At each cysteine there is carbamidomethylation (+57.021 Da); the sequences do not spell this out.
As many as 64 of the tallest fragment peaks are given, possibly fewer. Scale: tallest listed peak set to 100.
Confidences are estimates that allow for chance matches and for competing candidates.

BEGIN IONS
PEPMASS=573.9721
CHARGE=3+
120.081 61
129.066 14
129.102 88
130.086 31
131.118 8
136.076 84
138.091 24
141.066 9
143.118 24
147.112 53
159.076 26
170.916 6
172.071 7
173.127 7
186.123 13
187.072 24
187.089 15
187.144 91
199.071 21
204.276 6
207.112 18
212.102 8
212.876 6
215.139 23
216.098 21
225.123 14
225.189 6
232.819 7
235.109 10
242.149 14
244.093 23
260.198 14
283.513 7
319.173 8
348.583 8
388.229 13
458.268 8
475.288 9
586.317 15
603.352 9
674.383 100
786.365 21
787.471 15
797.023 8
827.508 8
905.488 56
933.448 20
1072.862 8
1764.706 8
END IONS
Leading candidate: GKGVNESNFLAQQSLK
Est. probability: 0.99
PTMs: none
Mass error: -0.4 ppm
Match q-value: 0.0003
Residues the ladder does not order: G1-K2, G3-N8, Q13-S14
Assignments:
120.081 immonium F
129.102 y1-H2O
130.086 y1-NH3
147.112 y1
186.123 b2
260.198 y2
458.268 y4-NH3
475.288 y4
586.317 y5-NH3
603.352 y5
674.383 y6
786.365 b8
787.471 y7
933.448 b9

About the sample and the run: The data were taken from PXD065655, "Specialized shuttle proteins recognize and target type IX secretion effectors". The sample was prepared from Flavobacterium johnsoniae. Conditions of this sample: strain: CJ1827 (streptomycin-resistant derivative of ATCC 17061); material: cell lysate; medium: Casitone Yeast Extract (CYE); extract: anti-GFP co-immunoprecipitation after DSSO cross-linking. Peptides were produced with trypsin as the protease. Data acquired on Q Exactive Plus. Charge deconvolution was applied to those fragments whose charge was readable.